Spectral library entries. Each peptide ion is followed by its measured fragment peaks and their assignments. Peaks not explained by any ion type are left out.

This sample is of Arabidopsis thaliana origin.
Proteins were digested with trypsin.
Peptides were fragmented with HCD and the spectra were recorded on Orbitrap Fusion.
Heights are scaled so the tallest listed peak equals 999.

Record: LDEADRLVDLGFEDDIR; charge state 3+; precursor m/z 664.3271
120.080 315 Imm-F
175.118 126 y1
201.123 268 a2
229.119 325 b2
245.077 83 int. DE
288.203 999 y2
403.227 121 y3
518.256 135 y4
647.300 343 y5
794.370 227 y6
813.404 112 b7
817.407 223 y14++
851.388 587 y7
872.920 146 y15-H2O++
881.937 215 y15++
882.437 452 y15++ M+1
912.473 117 b8
939.445 341 y16++
939.948 552 y16++ M+1
964.475 212 y8
1027.509 492 b9
1079.480 181 y9
1197.618 185 b11
Estimated confidence: very high, 99%

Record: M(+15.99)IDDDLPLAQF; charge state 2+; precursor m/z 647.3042
101.070 164 Imm-Q
120.080 319 Imm-F
166.086 275 y1
197.130 53 b2-CH4SO
233.131 337 a2
261.125 140 b2
276.133 653 y2-H2O
277.117 530 y2-NH3
282.180 212 int. PLA
294.144 239 y2
346.085 84 int. DDD
348.155 121 a3
376.154 102 b3
410.240 135 int. PLAQ
459.171 137 int. IDDD
491.178 114 b4
542.208 72 b5-CH4SO
575.316 229 y5
588.195 163 b5-H2O
606.204 752 b5
655.290 189 b6-CH4SO
691.293 238 a6
701.289 201 b6-H2O
719.289 999 b6
816.350 170 b7
929.432 134 b8
Estimated confidence: very high, 99%

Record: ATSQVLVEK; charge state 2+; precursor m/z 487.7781
84.081 201 Imm-K-NH3
86.096 168 Imm-L/I
101.071 210 Imm-Q
102.055 134 Imm-E
129.103 209 y1-H2O
130.086 265 y1-NH3
145.097 999 a2
147.112 373 y1
155.081 349 b2-H2O
173.092 857 b2
242.114 229 b3-H2O
258.145 624 y2-H2O
276.155 544 y2
315.166 440 int. SQV
371.155 205 b4-NH3
375.223 525 y3
428.249 268 int. SQVL
587.378 349 y5
699.409 307 b7
715.434 183 y6
802.467 267 y7
Estimated confidence: very high, 99%

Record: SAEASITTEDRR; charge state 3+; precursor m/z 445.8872
102.055 77 Imm-E
131.081 999 a2
159.076 442 b2
166.113 169 y2++
175.119 329 y1
270.110 117 b3-H2O
288.119 114 b3
331.221 320 y2
389.195 247 y6++
489.254 303 y8++
515.770 192 y9-H2O++
524.772 681 y9++
580.288 320 y10-H2O++
589.295 768 y10++
Estimated confidence: very high, 99%